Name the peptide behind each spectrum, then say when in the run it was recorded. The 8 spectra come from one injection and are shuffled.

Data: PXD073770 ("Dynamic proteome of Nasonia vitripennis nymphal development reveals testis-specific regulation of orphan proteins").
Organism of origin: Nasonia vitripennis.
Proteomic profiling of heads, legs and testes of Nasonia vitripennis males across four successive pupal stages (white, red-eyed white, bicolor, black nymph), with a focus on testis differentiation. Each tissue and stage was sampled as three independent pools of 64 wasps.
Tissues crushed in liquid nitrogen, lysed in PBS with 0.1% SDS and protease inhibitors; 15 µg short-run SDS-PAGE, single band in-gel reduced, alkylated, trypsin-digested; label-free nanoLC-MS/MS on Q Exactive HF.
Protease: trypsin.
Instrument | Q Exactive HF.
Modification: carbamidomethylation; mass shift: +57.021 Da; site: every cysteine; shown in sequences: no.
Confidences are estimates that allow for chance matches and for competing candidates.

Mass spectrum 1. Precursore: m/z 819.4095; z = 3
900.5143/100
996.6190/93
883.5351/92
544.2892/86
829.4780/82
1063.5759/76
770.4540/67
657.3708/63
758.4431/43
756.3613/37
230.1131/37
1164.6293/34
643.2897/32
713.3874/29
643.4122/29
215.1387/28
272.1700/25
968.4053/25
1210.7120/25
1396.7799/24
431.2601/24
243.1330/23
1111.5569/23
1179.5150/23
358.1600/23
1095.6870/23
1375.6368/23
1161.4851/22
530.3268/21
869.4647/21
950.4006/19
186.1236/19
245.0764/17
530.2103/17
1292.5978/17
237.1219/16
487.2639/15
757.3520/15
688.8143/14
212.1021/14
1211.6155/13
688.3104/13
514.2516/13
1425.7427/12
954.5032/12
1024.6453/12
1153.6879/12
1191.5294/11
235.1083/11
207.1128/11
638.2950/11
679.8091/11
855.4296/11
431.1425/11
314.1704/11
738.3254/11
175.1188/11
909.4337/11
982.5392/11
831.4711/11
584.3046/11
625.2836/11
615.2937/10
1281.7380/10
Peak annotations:
ion	m/z
y4	431.2601
y5	530.3268
y6	643.4122
y7	758.4431
y8	829.4780
y9	900.5143
y10	1063.5759
y11	1164.6293
b2	245.0764
b9	968.4053
b11	1179.5150
b12	1292.5978
b7-H2O	738.3254
b9-H2O	950.4006
b11-H2O	1161.4851
b12-NH3 2+	638.2950
b13-H2O	1375.6368
b13-H2O 2+	688.3104
b13-NH3 2+	688.8143
Interpretation: EDFGGLHPDPNLTYAADLVNAVK
Estimated confidence: 0.99
Probable co-eluting peptide: IEDADVILLIGTNPR (2+), giving y1 175.1188, b2 243.1330, y2 272.1700, b3 358.1600, y4 487.2639, b6 643.2897, y6 657.3708, y7 770.4540, b8 869.4647, y8 883.5351, b9 982.5392, y9 996.6190, y10 1095.6870, y11 1210.7120, y13 1396.7799
Retention time: 82.2 min

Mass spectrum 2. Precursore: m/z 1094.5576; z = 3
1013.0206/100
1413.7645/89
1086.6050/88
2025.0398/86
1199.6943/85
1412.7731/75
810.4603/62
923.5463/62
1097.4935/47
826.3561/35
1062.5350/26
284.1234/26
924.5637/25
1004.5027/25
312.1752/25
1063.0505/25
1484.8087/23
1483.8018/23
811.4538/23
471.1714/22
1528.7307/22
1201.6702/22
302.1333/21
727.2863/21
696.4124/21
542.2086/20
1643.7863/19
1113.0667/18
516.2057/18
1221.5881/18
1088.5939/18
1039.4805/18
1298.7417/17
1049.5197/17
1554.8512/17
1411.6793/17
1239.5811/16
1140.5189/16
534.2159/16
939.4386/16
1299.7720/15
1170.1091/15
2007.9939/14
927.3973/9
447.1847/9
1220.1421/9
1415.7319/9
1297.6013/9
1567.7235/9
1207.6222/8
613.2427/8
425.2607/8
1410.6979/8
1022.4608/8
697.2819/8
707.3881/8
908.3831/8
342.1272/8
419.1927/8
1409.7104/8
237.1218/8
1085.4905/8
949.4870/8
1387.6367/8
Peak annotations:
ion	m/z
y2	312.1752
y3	425.2607
y6	696.4124
y7	810.4603
y8	923.5463
y9	1086.6050
y10	1199.6943
y11	1298.7417
y12	1412.7731
y14	1554.8512
y18	2025.0398
y18 2+	1013.0206
y20 2+	1113.0667
y22 2+	1220.1421
b3	302.1333
y18-NH3	2007.9939
y18-NH3 2+	1004.5027
b3-H2O	284.1234
b4-H2O	447.1847
b5-H2O	534.2159
b6-H2O	697.2819
b9-H2O	1039.4805
b10-H2O	1140.5189
b11-H2O	1239.5811
internal-PED	342.1272
internal-PEDE	471.1714
internal-PEDEA	542.2086
internal-PEDEAA	613.2427
y12 13C	1413.7645
Interpretation: EATYSYQTLTVPEDEAANVLYINGTLIHR
Estimated confidence: 0.90
Retention time: 82.6 min

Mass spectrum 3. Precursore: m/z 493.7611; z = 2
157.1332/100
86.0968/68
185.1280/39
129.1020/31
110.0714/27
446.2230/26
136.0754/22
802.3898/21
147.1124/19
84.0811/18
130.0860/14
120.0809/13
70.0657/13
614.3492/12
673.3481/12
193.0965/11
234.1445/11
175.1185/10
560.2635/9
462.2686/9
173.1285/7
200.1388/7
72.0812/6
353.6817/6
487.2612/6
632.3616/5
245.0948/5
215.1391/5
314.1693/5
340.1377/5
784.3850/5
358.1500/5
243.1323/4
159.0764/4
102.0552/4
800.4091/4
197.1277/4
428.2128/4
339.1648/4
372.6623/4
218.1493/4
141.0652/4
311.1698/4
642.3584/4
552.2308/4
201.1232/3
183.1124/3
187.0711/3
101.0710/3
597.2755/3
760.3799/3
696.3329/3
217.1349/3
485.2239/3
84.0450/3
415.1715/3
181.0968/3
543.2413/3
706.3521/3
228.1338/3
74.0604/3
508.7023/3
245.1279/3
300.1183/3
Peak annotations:
ion	m/z
y1	147.1124
y2	234.1445
y4	446.2230
y5	560.2635
y6	673.3481
y7	802.3898
b2	185.1280
b3	314.1693
y1-H2O	129.1020
y1-NH3	130.0860
y4-H2O	428.2128
y5-NH3	543.2413
y7-H2O	784.3850
a2	157.1332
internal-LN-CO	200.1388
internal-IE-CO	215.1391
internal-LN	228.1338
internal-IE	243.1323
internal-PDS	300.1183
imm(P)	70.0657
imm(E-H2O)	84.0450
imm(K-NH3)	84.0811
imm(L/I)	86.0968
imm(E)	102.0552
Interpretation: AIELNPDSK
Estimated confidence: 0.99
Retention time: 31.0 min

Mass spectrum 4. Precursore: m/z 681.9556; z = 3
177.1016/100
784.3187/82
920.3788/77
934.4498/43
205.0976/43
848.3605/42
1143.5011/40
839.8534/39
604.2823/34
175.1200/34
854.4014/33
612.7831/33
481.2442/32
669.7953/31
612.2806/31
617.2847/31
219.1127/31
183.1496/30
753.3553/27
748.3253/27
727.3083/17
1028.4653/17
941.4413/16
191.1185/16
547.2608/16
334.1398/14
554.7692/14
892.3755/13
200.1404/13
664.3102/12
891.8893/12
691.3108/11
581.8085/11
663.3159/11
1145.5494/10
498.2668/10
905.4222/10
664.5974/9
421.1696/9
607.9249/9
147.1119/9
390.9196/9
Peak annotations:
ion	m/z
y1	175.1200
y7	547.2608
y8	604.2823
y9	691.3108
y13 2+	554.7692
y14 2+	612.2806
y15 2+	669.7953
y16 2+	727.3083
y18 2+	848.3605
y20 2+	920.3788
b2	205.0976
y18-NH3 2+	839.8534
a2	177.1016
y14 2+ 13C	612.7831
Interpretation: GFGSQNDDDRGFGSGGGGGGSR
Estimated confidence: 0.99
Retention time: 26.0 min

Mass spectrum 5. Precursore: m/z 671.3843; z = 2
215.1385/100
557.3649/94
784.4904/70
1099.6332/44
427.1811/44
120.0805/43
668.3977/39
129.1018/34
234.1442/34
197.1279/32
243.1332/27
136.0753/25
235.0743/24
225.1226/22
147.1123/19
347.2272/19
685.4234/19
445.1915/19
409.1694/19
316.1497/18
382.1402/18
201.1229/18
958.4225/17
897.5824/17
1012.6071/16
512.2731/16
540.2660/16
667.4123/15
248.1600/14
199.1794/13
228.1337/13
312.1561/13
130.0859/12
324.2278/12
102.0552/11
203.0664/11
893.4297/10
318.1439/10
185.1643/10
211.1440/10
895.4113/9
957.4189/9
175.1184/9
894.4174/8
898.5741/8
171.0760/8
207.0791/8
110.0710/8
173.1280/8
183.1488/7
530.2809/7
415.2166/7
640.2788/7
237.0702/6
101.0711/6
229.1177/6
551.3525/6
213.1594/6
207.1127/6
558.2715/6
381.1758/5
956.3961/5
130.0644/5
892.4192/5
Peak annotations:
ion	m/z
y1	147.1123
y2	234.1442
y3	347.2272
y5	557.3649
y6	685.4234
y7	784.4904
y8	897.5824
y9	1012.6071
y10	1099.6332
b2	243.1332
b4	445.1915
b5	558.2715
y1-H2O	129.1018
y1-NH3	130.0859
y6-H2O	667.4123
y6-NH3	668.3977
b2-H2O	225.1226
b3-H2O	312.1561
b4-H2O	427.1811
b5-H2O	540.2660
a1	102.0552
a2	215.1385
a5	530.2809
internal-LS-CO	173.1280
internal-PI-CO	183.1488
internal-IV-CO	185.1643
internal-LS	201.1229
internal-SD	203.0664
internal-PI	211.1440
internal-IV	213.1594
internal-VQ	228.1337
internal-DI	229.1177
internal-LSD	316.1497
internal-PII	324.2278
internal-SDIV	415.2166
imm(Q)	101.0711
Interpretation: ELSDIVQPIISK
Estimated confidence: 0.99
Retention time: 71.5 min

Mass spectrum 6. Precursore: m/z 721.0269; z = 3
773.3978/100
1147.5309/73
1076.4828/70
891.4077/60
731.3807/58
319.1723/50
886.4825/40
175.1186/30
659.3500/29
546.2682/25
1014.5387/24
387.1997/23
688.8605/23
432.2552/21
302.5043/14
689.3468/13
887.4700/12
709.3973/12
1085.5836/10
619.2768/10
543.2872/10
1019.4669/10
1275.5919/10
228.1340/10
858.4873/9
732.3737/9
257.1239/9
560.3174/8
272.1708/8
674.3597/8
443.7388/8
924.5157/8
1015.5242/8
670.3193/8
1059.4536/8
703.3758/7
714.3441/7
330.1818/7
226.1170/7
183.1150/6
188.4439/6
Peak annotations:
ion	m/z
y1	175.1186
y3	319.1723
y4	432.2552
y5	560.3174
y6	674.3597
y7	731.3807
y8	891.4077
y9	1019.4669
y10	1076.4828
y11	1147.5309
y12	1275.5919
b4	546.2682
b5	659.3500
b5 2+	330.1818
b6	773.3978
b6 2+	387.1997
b7	886.4825
b7 2+	443.7388
b8	1014.5387
b9	1085.5836
b9 2+	543.2872
y7-NH3	714.3441
y10-NH3	1059.4536
b6-CH4SO	709.3973
a7	858.4873
internal-LN	228.1340
internal-QAG	257.1239
Interpretation: M(+15.99)REILNIQAGQCGNQIGSR
Estimated confidence: 0.99
Retention time: 43.5 min

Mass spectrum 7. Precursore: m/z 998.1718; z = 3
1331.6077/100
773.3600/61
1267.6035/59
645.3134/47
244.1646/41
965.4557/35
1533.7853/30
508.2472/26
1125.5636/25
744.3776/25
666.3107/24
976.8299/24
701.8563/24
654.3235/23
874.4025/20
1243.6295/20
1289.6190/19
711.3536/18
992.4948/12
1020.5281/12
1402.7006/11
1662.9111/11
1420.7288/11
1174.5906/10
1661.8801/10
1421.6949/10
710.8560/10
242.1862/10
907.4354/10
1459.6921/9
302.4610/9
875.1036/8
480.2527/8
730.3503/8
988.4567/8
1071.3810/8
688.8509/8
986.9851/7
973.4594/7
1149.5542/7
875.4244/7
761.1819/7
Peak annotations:
ion	m/z
y2	244.1646
y7	773.3600
y8	874.4025
y9	973.4594
y12	1331.6077
y12 2+	666.3107
y13	1459.6921
y13 2+	730.3503
y18 2+	986.9851
y21 2+	1174.5906
b5	508.2472
b6	645.3134
b7	744.3776
b8	907.4354
b9	1020.5281
b10	1149.5542
b12 2+	654.3235
b13	1420.7288
b13 2+	710.8560
b14	1533.7853
b15	1661.8801
y12-CH4SO	1267.6035
b12-H2O	1289.6190
b13-H2O	1402.7006
b13-H2O 2+	701.8563
a5	480.2527
precursor-CH4SO 3+	976.8299
precursor-NH3 3+	992.4948
internal-LK	242.1862
Interpretation: ALADHHVYLEGTLLKPNM(+15.99)VTPGQSCPK
Estimated confidence: 0.99
Retention time: 50.1 min

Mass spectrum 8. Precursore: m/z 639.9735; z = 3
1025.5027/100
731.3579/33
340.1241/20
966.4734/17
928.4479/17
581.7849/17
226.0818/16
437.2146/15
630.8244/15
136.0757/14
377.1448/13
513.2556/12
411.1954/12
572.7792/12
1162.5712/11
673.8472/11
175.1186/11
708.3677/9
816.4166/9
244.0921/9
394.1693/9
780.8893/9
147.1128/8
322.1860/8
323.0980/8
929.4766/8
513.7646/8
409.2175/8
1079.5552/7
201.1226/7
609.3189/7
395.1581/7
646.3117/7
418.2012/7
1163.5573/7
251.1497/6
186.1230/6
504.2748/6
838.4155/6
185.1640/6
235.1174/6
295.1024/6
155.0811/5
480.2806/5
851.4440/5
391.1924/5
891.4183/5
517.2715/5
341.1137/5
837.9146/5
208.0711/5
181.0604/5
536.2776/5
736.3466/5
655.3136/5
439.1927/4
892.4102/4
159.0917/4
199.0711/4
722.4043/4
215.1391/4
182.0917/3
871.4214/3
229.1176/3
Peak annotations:
ion	m/z
y1	175.1186
y3	391.1924
y4	504.2748
y6	708.3677
y7	871.4214
y8	928.4479
y9	1025.5027
y9 2+	513.2556
y10	1162.5712
y10 2+	581.7849
y12 2+	673.8472
y13 2+	731.3579
y14 2+	780.8893
y15 2+	837.9146
b2	244.0921
y10-H2O 2+	572.7792
b2-H2O	226.0818
b3-H2O	340.1241
b4-H2O	439.1927
internal-PG	155.0811
internal-LS	201.1226
internal-HP	235.1174
internal-IH	251.1497
internal-AIH	322.1860
internal-DAIH	437.2146
imm(Y)	136.0757
y15 2+ 13C	838.4155
Interpretation: ENNVDAIHPGYGFLSER
Estimated confidence: 0.99
Retention time: 59.0 min